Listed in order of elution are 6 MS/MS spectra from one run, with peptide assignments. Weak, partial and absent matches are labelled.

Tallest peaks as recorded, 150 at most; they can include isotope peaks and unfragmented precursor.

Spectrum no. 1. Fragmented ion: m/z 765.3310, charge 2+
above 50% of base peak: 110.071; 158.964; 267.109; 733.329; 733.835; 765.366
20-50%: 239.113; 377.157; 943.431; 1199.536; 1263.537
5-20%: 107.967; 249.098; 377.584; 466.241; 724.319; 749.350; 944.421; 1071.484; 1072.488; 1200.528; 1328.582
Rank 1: HEQGAGHM[Oxidation]AEGYAR
ID confidence: 0.60
Alternative assignments: another sequence or form (confidence 0.40)
Measured neutral mass: 1528.647 Da
Fragment annotation: 110.071 = imm H; 239.113 = a2; 249.098 = b2-H2O; 267.109 = b2; 377.157 = b3-H2O; 466.241 = y4; 733.329 = parent-CH4SO^2; 733.835 = parent-CH4SO^2 isotope; 1263.537 = y12

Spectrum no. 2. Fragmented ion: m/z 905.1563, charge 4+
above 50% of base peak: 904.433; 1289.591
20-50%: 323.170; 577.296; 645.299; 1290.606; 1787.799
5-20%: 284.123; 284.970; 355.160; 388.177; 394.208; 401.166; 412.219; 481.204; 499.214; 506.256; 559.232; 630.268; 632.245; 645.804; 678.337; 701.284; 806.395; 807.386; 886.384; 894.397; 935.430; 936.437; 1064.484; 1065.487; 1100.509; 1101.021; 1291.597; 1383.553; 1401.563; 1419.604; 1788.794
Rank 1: ENSTEASPSTDASAAPAATAPEGSQPQEEQTATTER
ID confidence: 0.90
Alternative assignments: none found
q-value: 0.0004
Protein: UV excision repair protein RAD23 (RAD23, P32628)
Species: Saccharomyces cerevisiae
Measured neutral mass: 3616.596 Da
Fragment annotation: 284.123 = int. PEG; 355.160 = int. PQE; 388.177 = y3-NH3; 401.166 = int. PSTD; 412.219 = int. PAATA; 499.214 = int. PEGSQ; 506.256 = y4; 559.232 = int. PSTDAS; 577.296 = y5; 632.245 = b6; 645.299 = y11^2; 645.804 = y11^2 isotope; 678.337 = y6; 806.395 = y7; 894.397 = y16^2; 935.430 = y8; 936.437 = y8 isotope; 1064.484 = y9; 1065.487 = y9 isotope; 1289.591 = y11; 1401.563 = b15-H2O; 1787.799 = y16; 1788.794 = y16 isotope

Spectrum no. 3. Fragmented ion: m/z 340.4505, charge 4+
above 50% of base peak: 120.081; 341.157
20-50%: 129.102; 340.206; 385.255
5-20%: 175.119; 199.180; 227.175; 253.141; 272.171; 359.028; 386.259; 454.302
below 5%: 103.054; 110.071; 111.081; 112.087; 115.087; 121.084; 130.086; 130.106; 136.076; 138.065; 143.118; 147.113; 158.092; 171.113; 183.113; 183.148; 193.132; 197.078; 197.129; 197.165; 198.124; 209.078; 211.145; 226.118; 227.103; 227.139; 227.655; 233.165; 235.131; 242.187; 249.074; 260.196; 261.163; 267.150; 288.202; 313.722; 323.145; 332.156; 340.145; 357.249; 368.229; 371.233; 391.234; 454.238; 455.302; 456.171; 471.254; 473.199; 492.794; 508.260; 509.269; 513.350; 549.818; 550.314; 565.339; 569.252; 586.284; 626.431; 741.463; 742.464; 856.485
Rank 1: FLNKDDLKPIR
ID confidence: 0.99
Alternative assignments: none found
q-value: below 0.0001
Protein: t-SNARE affecting a late Golgi compartment protein 2 (TLG2, Q08144)
Species: Saccharomyces cerevisiae
Measured neutral mass: 1357.773 Da
Fragment annotation: 112.087 = imm R-NH3; 120.081 = imm F; 121.084 = imm F isotope; 158.092 = y1-NH3; 175.119 = y1; 183.148 = int. PI-CO; 193.132 = y3^2; 211.145 = int. PI; 233.165 = a2; 242.187 = int. LK; 261.163 = b2; 288.202 = y2; 313.722 = y5^2; 368.229 = y3-NH3; 371.233 = y6^2; 385.255 = y3; 386.259 = y3 isotope; 471.254 = int. LNKD; 473.199 = int. NKDD; 492.794 = y8^2; 513.350 = y4; 549.818 = y9^2; 626.431 = y5; 741.463 = y6; 742.464 = y6 isotope; 856.485 = y7

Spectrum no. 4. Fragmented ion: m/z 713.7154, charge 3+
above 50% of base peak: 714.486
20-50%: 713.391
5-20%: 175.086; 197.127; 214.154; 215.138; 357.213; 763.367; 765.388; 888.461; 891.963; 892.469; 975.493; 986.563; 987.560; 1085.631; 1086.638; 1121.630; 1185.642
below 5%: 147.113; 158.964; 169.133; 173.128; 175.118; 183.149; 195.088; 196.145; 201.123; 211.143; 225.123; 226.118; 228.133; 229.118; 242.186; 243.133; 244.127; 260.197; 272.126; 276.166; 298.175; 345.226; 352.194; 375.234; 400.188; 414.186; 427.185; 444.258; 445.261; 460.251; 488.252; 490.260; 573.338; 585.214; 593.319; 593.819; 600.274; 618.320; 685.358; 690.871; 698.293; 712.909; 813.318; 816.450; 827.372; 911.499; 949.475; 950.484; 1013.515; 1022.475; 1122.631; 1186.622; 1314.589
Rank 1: IKDPDEENIVGLDKIDVAR
ID confidence: 0.99
Alternative assignments: none found
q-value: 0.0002
Protein: Protein EFR3 (EFR3, Q03653)
Species: Saccharomyces cerevisiae
Measured neutral mass: 2138.124 Da
Fragment annotation: 175.118 = y1; 242.186 = b2; 345.226 = y3; 357.213 = b3; 414.186 = b7^2; 460.251 = y4; 573.338 = y5; 585.214 = int. PDEEN; 698.293 = int. PDEENI; 816.450 = y7; 827.372 = b7; 891.963 = y16^2; 892.469 = y16^2 isotope; 949.475 = y17^2; 986.563 = y9; 987.560 = y9 isotope; 1013.515 = y18^2; 1085.631 = y10; 1086.638 = y10 isotope

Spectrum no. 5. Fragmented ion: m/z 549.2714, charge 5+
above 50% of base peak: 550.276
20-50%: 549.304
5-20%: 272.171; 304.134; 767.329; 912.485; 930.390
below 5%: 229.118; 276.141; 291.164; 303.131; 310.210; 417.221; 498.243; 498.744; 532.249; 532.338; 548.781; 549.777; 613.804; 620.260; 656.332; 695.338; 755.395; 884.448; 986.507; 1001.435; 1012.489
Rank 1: NKSDELHLDTSYLDVQEVHIDGSK
ID confidence: 0.90
Alternative assignments: none found
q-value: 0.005
Protein: Leucine aminopeptidase 2 (LAP2, Q10740)
Species: Saccharomyces cerevisiae
Measured neutral mass: 2741.321 Da
Fragment annotation: 291.164 = y3; 498.243 = y9-NH3^2; 498.744 = y9-NH3^2 isotope; 613.804 = y11^2; 656.332 = y6; 755.395 = y7; 884.448 = y8; 1012.489 = y9

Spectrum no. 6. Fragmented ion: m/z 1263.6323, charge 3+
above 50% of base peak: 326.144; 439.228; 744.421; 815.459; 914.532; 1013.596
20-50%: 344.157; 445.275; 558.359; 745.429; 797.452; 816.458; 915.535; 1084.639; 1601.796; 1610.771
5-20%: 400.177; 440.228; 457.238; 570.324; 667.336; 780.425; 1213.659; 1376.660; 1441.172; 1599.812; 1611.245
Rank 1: NQTLINLLQFSSQNSEKEDEEQEAVVAGELGQLK
ID confidence: 0.90
Alternative assignments: none found
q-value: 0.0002
Protein: Oligomycin resistance ATP-dependent permease YOR1 (YOR1, P53049)
Species: Saccharomyces cerevisiae
Measured neutral mass: 3787.875 Da
Fragment annotation: 326.144 = b3-H2O; 344.157 = b3; 439.228 = b4-H2O; 440.228 = b4-H2O isotope; 445.275 = y4; 457.238 = b4; 558.359 = y5; 570.324 = b5; 667.336 = b6-NH3; 744.421 = y7; 745.429 = y7 isotope; 780.425 = b7-NH3; 797.452 = b7; 815.459 = y8; 816.458 = y8 isotope; 914.532 = y9; 915.535 = y9 isotope; 1013.596 = y10; 1084.639 = y11; 1213.659 = y12; 1599.812 = y15

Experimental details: The sample comes from Saccharomyces cerevisiae. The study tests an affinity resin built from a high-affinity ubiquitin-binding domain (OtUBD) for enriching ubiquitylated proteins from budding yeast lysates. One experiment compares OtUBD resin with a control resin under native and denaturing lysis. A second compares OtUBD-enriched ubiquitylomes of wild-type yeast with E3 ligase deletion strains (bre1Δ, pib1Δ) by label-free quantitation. The sample: material: whole cell lysate, affinity pulldown eluate; medium: YPD; time: mid-exponential phase. The proteins underwent trypsin digestion. The mass spectrometer was Q Exactive.